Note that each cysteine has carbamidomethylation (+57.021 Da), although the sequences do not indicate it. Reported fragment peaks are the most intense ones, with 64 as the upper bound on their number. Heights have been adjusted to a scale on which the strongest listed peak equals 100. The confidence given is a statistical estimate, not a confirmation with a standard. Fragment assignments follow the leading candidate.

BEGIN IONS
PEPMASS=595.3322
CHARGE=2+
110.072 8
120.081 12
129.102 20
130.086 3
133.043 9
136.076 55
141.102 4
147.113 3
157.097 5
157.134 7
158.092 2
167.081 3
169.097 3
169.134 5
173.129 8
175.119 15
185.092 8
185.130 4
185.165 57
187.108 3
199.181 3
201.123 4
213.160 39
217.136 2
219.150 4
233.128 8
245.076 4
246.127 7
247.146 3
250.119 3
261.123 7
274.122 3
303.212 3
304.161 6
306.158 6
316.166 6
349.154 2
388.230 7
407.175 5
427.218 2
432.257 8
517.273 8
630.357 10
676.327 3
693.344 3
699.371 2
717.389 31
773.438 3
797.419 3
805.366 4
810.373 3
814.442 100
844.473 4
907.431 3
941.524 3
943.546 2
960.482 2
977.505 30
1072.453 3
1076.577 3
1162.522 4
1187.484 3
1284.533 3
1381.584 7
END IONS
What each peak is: [(814.442, "y7+"), (185.165, "a2+"), (136.076, "imm Y"), (213.160, "b2+"), (717.389, "y6+"), (977.505, "y8+"), (175.119, "y1+"), (630.357, "y5+"), (185.092, "int(PS)"), (173.129, "int(SL-CO)"), (517.273, "y4+"), (233.128, "int(YP-CO)"), (388.230, "y3+"), (261.123, "int(YP)"), (157.097, "int(PS-CO)"), (201.123, "int(SL)"), (797.419, "y7-NH3+"), (1076.577, "y9+"), (167.081, "int(PS-H2O)"), (960.482, "y8-NH3+"), (427.218, "int(PSLE)"), (158.092, "y1-NH3+")]
Call: IVYPSLENVR
Estimated confidence: 99%
Elemental formula: C54H88N14O16; Bonds covered: 8 of 9; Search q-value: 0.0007; Neutral mass: 1188.650 Da

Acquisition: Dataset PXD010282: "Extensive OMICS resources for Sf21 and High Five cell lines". The study covers Spodoptera frugiperda and Trichoplusia ni. enzyme=trypsin. Multiply charged fragments may be listed at their singly charged m/z, since the data were charge-deconvoluted.